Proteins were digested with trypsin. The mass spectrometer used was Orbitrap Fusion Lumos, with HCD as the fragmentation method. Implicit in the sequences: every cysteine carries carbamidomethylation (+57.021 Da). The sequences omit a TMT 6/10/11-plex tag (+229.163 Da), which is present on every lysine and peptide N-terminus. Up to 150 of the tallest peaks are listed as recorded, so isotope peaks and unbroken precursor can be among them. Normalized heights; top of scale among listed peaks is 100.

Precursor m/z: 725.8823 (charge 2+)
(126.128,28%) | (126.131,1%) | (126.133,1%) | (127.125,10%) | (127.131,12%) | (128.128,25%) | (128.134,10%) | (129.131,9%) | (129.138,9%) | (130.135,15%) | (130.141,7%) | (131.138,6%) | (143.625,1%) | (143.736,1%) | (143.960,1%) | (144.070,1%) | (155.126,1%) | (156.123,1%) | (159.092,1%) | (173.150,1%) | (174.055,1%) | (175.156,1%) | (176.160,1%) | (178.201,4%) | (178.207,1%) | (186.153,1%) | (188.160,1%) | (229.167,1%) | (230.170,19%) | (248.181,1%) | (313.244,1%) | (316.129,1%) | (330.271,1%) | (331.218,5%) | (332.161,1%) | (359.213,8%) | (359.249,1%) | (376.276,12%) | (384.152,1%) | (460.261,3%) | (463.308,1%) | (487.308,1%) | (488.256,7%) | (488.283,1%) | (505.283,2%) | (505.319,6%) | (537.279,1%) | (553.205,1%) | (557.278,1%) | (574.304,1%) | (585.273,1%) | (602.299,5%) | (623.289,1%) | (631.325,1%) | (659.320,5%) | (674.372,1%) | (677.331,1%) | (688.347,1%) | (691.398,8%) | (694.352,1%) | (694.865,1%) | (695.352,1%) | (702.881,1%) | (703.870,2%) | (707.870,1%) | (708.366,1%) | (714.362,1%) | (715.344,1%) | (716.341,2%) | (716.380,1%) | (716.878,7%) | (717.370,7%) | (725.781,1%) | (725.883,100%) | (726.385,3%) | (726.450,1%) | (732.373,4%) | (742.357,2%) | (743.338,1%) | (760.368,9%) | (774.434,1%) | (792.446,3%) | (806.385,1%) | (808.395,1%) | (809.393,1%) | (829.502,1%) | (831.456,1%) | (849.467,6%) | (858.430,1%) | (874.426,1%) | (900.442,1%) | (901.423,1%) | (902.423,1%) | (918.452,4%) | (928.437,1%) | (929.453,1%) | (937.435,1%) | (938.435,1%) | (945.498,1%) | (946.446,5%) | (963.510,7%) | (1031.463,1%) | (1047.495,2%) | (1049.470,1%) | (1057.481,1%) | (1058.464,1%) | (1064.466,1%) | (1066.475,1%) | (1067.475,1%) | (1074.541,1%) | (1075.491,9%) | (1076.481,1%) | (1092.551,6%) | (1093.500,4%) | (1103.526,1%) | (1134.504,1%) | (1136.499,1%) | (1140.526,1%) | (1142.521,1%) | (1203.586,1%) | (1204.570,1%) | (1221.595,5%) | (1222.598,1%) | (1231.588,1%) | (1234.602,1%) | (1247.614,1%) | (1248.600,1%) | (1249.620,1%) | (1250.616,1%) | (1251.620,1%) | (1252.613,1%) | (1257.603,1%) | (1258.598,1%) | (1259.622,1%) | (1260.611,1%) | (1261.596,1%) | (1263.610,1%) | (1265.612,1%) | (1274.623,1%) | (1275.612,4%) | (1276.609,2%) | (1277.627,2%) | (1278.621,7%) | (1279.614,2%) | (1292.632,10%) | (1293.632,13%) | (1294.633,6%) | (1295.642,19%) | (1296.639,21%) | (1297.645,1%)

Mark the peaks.
  126.128 tag reporter
  126.131 tag reporter
  126.133 tag reporter
  127.125 tag reporter
  127.131 tag reporter
  128.128 tag reporter
  128.134 tag reporter
  129.131 tag reporter
  129.138 tag reporter
  130.135 tag reporter
  130.141 tag reporter
  131.138 tag reporter
  159.092 immonium W
  230.170 intact tag
  316.129 int WE
  331.218 a1
  359.213 b1
  359.249 y1-NH3
  376.276 y1
  460.261 a2
  487.308 y2-H2O
  488.256 b2
  505.319 y2
  574.304 a3
  585.273 b3-NH3
  602.299 b3
  631.325 a4
  659.320 b4
  674.372 y3-NH3
  691.398 y3
  716.878 parent-H2O++
  717.370 parent-NH3++
  725.883 parent++
  726.385 parent++ isotope
  732.373 a5
  742.357 b5-H2O
  743.338 b5-NH3
  760.368 b5
  774.434 y4-H2O
  792.446 y4
  831.456 y5-H2O
  849.467 y5
  918.452 a6
  928.437 b6-H2O
  945.498 y6-H2O
  946.446 b6
  963.510 y6
  1047.495 a7
  1057.481 b7-H2O
  1058.464 b7-NH3
  1074.541 y7-H2O
  1075.491 b7
  1092.551 y7

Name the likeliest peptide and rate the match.
EENGTWEK, very strong, 99%

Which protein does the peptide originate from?
Protein SEC13 homolog (Sec13, Q9D1M0), residues 88 to 95.

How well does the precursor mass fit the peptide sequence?
Referenced to the computed m/z of 725.8826, the error is -0.3 ppm.

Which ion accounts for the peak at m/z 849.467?
At m/z 849.467 the ion is y5, which denotes the last 5 residues (GTWEK), charge 1+.